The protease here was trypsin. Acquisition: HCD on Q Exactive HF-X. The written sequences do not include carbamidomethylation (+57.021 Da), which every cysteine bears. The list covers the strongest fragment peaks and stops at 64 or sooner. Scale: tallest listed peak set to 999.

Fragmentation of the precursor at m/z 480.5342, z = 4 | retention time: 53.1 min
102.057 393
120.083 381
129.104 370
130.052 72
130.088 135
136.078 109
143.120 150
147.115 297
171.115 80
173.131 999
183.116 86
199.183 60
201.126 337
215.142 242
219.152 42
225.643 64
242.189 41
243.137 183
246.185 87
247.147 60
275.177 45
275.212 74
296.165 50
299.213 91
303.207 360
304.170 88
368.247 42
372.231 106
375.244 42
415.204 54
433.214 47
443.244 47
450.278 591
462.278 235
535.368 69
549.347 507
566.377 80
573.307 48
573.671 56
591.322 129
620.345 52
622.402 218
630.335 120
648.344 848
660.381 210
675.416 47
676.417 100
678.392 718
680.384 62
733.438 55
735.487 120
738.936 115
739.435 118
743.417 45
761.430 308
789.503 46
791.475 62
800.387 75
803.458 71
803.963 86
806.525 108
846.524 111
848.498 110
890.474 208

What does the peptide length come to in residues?
17 residues.

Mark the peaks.
y(1) = 147.12, y(2) = 275.21, y(4) = 535.37, y(5) = 622.40, y(6) = 735.49, y(6)^2 = 368.25, y(7) = 806.53, y(13)^2 = 738.94, y(14)^2 = 803.46, y(15)^3 = 573.67, b(2) = 201.13, b(8)^2 = 443.24, y(1)-18 = 129.10, y(1)-17 = 130.09, y(7)-17 = 789.50, b(2)-18 = 183.12, a(2) = 173.13, imm(E) = 102.06, imm(F) = 120.08, y(13)^2+i = 739.44, y(14)^2+i = 803.96

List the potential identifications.
1. SLLEADKQDLALSFLKK: 99%
Likely interfering peptide: KPVGAILFEIPAGK, 3+, precursor 480.63. Ions: y(3) = 275.18, y(4) = 372.23, b(6) = 566.38, y(7) = 761.43